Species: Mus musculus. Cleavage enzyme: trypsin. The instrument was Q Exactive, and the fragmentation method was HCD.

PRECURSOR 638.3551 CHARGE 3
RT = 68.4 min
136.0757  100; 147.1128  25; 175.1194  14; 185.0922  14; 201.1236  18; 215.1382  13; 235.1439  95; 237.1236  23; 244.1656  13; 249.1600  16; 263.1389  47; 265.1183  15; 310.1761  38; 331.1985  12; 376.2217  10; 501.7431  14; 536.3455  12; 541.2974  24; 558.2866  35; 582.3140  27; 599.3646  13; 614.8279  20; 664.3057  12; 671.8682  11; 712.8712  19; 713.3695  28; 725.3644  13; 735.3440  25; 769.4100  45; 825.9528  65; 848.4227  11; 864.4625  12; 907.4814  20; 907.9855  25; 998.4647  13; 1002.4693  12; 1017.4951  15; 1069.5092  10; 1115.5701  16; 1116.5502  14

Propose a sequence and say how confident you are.
VYLLYRPGHYDILYK
Probability correct: 99%

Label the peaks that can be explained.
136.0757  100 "imm Y"; 147.1128  25 "y1"; 175.1194  14 "n/a"; 185.0922  14 "n/a"; 201.1236  18 "n/a"; 215.1382  13 "n/a"; 235.1439  95 "a2"; 237.1236  23 "n/a"; 244.1656  13 "n/a"; 249.1600  16 "n/a"; 263.1389  47 "b2"; 265.1183  15 "n/a"; 310.1761  38 "y2"; 331.1985  12 "n/a"; 376.2217  10 "b3"; 501.7431  14 "n/a"; 536.3455  12 "y4"; 541.2974  24 "b9-H2O 2+"; 558.2866  35 "n/a"; 582.3140  27 "n/a"; 599.3646  13 "n/a"; 614.8279  20 "n/a"; 664.3057  12 "n/a"; 671.8682  11 "n/a"; 712.8712  19 "y11 2+"; 713.3695  28 "y11 2+ 13C"; 725.3644  13 "n/a"; 735.3440  25 "n/a"; 769.4100  45 "y12 2+"; 825.9528  65 "y13 2+"; 848.4227  11 "n/a"; 864.4625  12 "n/a"; 907.4814  20 "y14 2+"; 907.9855  25 "y14 2+ 13C"; 998.4647  13 "n/a"; 1002.4693  12 "n/a"; 1017.4951  15 "n/a"; 1069.5092  10 "n/a"; 1115.5701  16 "n/a"; 1116.5502  14 "n/a"

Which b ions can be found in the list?
b2 and b3.

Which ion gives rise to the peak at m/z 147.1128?
The peak at m/z 147.1128 is the ion y1, which here means the last residue (K), charge 1+.